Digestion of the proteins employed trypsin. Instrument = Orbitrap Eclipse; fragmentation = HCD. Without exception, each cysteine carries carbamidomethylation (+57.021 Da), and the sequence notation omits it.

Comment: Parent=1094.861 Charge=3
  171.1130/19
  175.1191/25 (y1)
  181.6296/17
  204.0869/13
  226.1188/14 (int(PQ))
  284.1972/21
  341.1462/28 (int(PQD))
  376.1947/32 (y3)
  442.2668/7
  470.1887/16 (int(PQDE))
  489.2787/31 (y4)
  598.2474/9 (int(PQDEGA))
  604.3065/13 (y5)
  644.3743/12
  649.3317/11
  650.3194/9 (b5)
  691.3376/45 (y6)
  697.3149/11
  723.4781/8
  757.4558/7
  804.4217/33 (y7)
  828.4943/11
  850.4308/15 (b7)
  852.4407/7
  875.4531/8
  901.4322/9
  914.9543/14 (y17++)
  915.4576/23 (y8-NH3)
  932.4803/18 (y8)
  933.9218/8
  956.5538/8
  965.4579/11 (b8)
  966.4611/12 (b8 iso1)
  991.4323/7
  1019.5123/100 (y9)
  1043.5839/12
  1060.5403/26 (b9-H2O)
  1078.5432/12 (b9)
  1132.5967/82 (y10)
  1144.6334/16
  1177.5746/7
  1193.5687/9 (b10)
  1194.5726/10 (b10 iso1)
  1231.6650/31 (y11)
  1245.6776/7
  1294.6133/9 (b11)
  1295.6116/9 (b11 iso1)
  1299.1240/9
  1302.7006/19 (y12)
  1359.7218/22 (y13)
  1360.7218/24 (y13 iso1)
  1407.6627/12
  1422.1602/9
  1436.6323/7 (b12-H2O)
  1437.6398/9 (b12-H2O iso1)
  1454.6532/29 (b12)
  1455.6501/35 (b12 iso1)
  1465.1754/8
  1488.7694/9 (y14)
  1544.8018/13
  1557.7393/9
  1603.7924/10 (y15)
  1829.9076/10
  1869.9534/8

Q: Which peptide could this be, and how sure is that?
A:
  KYETQSLDLDTCPQDEGAVISQISDISNR, probability 0.90
Likely also present: AVLASMDNENMHTPDIGGQGTTSQAIQDIIR [z=3] - 171.1130 is b2; 284.1972 is b3; 442.2668 is b5; 644.3743 is y5; 757.4558 is y6; 828.4943 is y7; 956.5538 is y8; 1043.5839 is y9; 1144.6334 is y10; 1245.6776 is y11; 1544.8018 is y15